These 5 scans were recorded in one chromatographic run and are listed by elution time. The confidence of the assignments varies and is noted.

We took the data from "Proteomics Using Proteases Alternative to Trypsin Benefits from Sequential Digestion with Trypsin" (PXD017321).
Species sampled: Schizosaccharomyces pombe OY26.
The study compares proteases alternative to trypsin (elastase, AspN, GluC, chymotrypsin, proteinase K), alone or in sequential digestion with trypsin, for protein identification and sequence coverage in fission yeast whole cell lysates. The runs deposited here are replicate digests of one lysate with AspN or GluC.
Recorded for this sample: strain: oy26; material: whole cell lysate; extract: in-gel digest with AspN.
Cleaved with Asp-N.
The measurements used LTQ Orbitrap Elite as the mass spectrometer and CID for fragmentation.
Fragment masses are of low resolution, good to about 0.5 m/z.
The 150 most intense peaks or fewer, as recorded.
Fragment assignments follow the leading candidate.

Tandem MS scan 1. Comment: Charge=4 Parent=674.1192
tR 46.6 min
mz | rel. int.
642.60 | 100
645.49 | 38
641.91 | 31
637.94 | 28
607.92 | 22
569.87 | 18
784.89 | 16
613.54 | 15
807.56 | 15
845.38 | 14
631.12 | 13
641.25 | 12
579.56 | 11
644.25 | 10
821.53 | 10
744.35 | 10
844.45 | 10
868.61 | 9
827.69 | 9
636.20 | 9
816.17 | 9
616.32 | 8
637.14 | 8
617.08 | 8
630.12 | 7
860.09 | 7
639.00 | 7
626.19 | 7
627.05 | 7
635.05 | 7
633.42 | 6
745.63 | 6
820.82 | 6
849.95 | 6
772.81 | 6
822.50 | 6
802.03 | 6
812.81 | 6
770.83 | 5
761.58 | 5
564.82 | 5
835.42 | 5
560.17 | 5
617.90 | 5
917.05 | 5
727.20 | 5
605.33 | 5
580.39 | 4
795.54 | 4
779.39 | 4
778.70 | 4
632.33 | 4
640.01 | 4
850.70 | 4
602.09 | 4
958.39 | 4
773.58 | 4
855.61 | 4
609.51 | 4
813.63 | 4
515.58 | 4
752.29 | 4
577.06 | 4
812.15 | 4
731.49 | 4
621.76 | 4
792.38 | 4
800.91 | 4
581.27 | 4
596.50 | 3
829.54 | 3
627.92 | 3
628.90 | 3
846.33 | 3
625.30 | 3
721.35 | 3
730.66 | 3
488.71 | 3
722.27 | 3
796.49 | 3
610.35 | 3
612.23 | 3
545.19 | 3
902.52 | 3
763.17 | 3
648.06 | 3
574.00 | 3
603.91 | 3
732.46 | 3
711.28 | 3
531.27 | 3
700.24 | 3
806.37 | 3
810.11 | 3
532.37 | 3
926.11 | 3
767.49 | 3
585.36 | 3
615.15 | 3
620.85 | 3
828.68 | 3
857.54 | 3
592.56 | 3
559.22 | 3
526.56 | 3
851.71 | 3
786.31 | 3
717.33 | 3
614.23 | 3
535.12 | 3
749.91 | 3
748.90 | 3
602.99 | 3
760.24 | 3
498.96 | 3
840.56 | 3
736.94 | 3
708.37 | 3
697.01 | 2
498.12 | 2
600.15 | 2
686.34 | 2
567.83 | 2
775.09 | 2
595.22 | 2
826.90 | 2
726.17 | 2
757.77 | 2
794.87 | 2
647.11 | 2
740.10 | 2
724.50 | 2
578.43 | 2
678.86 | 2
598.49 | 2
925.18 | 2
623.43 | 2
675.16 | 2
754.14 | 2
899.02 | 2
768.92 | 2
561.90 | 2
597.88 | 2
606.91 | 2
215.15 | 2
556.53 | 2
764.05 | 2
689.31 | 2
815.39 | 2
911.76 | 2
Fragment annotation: 744.35 [y6] | 845.38 [y7] | 644.25 [y11++] | 215.15 [b2] | 579.56 [b15+++ or y15-H2O+++] | 868.61 [b15++ or y15-H2O++] | 846.33 [y7 isotope]
Top candidate: DVQVQLTRRRPGQSNLTTPRNEK
Estimated confidence: 0.99

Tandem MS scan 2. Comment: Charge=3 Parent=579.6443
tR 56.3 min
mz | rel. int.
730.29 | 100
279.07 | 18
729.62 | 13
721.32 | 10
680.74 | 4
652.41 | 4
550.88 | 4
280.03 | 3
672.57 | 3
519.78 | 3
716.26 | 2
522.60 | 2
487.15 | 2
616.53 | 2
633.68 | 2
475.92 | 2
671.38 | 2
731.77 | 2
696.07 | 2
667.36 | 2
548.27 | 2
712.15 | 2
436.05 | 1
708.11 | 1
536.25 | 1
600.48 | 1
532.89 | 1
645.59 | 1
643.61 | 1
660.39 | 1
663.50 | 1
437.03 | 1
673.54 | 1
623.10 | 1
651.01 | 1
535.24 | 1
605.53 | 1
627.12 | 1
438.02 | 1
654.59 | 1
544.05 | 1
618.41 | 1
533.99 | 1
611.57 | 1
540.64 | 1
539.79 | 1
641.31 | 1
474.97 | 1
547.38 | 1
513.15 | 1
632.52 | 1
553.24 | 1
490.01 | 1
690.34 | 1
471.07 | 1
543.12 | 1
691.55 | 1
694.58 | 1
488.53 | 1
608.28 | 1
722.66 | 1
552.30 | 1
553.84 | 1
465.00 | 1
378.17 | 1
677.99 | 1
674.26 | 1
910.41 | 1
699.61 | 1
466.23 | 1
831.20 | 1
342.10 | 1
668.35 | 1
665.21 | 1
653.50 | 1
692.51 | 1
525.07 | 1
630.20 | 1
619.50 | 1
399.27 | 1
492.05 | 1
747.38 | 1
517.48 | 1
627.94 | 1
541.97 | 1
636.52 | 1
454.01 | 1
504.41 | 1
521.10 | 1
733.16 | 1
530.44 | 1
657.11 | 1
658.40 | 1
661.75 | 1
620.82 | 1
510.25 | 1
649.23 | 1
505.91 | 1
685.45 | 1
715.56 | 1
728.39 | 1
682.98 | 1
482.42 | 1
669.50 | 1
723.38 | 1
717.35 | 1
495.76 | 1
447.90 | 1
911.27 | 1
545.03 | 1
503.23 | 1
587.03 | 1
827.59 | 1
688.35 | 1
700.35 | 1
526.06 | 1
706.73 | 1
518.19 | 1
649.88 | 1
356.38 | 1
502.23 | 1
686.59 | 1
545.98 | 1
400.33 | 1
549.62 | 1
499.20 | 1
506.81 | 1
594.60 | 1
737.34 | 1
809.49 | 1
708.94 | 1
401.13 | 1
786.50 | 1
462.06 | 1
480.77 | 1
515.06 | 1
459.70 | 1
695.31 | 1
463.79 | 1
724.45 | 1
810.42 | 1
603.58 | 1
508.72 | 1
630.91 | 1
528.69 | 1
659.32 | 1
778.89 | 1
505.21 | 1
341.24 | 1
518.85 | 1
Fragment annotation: 279.07 [y2] | 730.29 [b14++] | 721.32 [b14-H2O++ or b14-NH3++]
Top candidate: DKDKGLAVTSRSTVPY
Estimated confidence: 0.60

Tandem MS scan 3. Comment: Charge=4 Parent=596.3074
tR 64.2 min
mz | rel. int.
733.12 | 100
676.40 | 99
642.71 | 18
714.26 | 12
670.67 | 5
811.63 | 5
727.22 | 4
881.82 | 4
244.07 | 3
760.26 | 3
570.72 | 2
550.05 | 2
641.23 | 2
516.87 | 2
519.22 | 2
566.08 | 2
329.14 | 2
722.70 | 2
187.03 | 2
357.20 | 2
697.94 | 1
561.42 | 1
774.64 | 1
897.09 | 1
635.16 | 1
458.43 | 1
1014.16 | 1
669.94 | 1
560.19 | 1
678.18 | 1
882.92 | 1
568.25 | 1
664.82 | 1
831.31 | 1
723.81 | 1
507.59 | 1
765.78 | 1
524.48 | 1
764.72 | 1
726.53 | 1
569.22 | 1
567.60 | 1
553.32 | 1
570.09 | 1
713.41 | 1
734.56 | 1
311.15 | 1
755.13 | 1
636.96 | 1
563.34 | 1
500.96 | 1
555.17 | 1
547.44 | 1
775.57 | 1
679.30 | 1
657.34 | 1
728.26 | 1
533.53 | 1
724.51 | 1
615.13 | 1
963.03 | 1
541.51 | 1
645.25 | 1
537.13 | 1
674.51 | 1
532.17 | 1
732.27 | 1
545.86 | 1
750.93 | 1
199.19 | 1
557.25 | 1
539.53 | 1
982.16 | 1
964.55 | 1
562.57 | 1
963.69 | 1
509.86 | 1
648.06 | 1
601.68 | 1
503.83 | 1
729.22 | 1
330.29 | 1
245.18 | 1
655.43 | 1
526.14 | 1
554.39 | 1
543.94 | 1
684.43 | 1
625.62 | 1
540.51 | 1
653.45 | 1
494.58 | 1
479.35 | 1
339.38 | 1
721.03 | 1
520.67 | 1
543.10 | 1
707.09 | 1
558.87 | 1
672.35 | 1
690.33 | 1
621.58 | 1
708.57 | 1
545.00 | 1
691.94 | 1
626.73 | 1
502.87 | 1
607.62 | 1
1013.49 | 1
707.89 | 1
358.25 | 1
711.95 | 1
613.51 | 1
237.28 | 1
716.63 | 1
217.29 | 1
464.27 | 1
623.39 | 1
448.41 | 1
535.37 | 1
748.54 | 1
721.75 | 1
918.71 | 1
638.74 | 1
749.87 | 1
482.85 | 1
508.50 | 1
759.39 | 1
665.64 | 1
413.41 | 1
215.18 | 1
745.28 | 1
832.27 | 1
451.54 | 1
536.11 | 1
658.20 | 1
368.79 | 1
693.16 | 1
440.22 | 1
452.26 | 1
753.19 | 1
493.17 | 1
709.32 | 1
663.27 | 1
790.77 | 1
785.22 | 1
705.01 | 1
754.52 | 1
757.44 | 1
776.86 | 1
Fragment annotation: 881.82 [y15++] | 642.71 [y16+++] | 676.40 [y17+++] | 733.12 [y19+++] | 244.07 [b3]
Top candidate: DAGITYTLTGHSERRTIFKES
Estimated confidence: 0.90

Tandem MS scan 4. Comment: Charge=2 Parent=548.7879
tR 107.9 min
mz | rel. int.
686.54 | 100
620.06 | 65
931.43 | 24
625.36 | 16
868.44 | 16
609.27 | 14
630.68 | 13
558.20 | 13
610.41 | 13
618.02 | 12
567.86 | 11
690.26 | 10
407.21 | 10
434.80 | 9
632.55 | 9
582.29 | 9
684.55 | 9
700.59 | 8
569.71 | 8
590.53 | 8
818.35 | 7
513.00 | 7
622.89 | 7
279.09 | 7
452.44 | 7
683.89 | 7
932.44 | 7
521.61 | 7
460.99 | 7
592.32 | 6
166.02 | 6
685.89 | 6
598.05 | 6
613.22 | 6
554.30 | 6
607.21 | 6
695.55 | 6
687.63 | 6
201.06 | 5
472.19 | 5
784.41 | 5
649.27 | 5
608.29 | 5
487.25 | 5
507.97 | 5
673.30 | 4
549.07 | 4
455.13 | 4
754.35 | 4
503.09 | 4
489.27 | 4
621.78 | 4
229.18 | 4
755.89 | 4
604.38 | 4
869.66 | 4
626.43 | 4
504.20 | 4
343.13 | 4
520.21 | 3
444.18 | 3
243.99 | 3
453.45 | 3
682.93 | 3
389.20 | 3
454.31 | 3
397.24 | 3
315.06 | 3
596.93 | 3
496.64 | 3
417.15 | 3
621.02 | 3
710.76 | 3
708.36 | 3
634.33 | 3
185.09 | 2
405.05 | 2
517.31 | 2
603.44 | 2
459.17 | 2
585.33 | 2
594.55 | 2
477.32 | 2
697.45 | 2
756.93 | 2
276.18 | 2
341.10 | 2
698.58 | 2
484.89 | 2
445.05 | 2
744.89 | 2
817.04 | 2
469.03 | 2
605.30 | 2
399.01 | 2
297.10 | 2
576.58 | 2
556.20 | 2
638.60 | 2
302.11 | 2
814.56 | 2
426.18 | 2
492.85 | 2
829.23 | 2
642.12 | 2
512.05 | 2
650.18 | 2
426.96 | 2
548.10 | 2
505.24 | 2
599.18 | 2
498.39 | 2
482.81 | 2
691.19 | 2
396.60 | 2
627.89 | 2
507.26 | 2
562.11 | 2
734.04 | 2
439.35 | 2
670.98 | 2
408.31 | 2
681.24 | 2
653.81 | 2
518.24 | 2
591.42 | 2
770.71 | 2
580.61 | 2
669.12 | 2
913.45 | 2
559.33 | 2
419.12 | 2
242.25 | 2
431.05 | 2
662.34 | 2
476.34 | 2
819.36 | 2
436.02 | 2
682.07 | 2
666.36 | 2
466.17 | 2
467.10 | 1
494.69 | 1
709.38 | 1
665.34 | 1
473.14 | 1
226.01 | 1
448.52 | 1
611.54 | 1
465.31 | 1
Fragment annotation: 166.02 [y1] | 279.09 [y2] | 407.21 [y3] | 554.30 [y4] | 625.36 [y5] | 754.35 [y6] | 868.44 [y7] | 434.80 [y7++] | 343.13 [b3] | 472.19 [b4] | 690.26 [b6] | 818.35 [b7] | 931.43 [b8] | 389.20 [y3-H2O] | 455.13 [b4-NH3] | 201.06 [a2] | 408.31 [y3 isotope] | 473.14 [b4 isotope] | 626.43 [y5 isotope] | 691.19 [b6 isotope] | 819.36 [b7 isotope] | 932.44 [b8 isotope]
Top candidate: DINEAFKLF
Estimated confidence: 0.99

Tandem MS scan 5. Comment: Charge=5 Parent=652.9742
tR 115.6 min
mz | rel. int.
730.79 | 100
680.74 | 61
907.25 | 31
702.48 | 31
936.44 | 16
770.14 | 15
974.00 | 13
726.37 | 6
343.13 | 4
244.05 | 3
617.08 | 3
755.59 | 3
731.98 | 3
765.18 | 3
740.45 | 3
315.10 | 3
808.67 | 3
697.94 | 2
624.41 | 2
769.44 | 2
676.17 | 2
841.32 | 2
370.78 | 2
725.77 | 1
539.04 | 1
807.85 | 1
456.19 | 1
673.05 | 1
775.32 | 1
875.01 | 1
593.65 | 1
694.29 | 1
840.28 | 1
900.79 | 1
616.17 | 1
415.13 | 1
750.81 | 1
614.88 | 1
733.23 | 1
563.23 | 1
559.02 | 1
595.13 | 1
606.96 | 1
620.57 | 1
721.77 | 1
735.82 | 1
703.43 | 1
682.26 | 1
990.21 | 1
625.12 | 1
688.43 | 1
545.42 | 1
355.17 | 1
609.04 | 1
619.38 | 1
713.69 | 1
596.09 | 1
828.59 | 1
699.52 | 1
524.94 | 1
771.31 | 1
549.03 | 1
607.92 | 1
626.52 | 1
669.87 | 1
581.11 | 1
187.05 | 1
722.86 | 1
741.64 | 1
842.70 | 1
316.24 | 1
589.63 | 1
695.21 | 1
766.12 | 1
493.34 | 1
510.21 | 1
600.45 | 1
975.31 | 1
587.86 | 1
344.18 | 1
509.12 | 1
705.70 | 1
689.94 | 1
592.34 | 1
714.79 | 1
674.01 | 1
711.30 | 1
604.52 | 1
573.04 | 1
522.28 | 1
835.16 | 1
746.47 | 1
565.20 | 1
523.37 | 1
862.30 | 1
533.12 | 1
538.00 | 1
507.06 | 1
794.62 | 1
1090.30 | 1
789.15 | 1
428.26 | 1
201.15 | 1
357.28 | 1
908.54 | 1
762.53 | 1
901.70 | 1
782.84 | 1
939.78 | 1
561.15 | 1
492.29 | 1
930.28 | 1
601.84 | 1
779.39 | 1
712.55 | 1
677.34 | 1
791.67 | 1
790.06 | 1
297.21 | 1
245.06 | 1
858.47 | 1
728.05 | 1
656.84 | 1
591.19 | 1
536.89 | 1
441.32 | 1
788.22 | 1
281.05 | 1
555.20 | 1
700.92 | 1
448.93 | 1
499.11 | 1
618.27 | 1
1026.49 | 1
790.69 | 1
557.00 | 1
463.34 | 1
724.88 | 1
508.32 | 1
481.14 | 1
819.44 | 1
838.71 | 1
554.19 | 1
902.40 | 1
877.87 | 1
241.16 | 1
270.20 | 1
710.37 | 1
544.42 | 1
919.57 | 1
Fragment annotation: 740.45 [y7] | 907.25 [y24+++] | 974.00 [y26+++] | 244.05 [b3] | 343.13 [b4] | 730.79 [b14++] | 315.10 [a4] | 741.64 [y7 isotope]
Top candidate: DAGVLSPTVVEYVEKSLELKTYVPALKLAK
Estimated confidence: 0.90